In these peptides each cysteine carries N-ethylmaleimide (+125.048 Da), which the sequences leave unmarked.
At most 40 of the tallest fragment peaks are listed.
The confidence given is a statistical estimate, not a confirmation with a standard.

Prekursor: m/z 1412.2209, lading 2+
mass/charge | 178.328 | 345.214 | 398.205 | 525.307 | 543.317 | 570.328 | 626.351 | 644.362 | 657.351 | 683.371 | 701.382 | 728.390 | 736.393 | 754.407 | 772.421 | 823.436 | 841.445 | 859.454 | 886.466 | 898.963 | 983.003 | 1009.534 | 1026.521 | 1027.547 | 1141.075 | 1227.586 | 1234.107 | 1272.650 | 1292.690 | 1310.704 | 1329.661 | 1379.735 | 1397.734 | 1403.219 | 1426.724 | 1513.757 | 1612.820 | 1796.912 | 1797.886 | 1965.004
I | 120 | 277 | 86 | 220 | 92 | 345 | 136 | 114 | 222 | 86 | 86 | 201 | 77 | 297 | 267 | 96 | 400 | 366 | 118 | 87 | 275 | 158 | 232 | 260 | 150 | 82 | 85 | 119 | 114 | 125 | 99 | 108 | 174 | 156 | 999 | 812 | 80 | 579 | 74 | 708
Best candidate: AIATSVTGASPAPSVSPGPTSTSAASPQPTK (99%)
Mods: none; Calculated mass: 2822.4298 Da; Precursor error: -0.9 ppm; Explained intensity: 91%; Backbone bonds with an ion: 15 of 30; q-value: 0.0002; Order taken from the database: A1-V6, P11-A12, P13-S14, P19-T22, S23-A24, A25-S26, P27-Q28, P29-K31
Peak labels: 345.214 = y3, 525.307 = b6-H2O, 543.317 = b6, 570.328 = y5, 626.351 = b7-H2O, 644.362 = b7, 683.371 = b8-H2O, 701.382 = b8, 728.390 = y7, 754.407 = b9-H2O, 772.421 = b9, 841.445 = b10-H2O, 859.454 = b10, 886.466 = y9, 898.963 = y19++, 983.003 = y21++, 1009.534 = b12-H2O, 1026.521 = y22++, 1027.547 = b12, 1141.075 = y25++, 1272.650 = y13, 1292.690 = b15-H2O, 1310.704 = b15, 1329.661 = y14, 1379.735 = b16-H2O, 1397.734 = b16, 1403.219 = precursor-H2O++, 1426.724 = y15, 1513.757 = y16, 1612.820 = y17, 1796.912 = y19, 1965.004 = y21

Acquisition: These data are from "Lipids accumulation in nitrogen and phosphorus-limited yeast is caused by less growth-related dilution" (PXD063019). The study's record names Yarrowia lipolytica and Rhodotorula toruloides. Sample details: strain: IFO0880; material: cells; method: label-free data-dependent acquisition, Orbitrap Fusion Lumos. Cleaved with trypsin. Fragmented using HCD.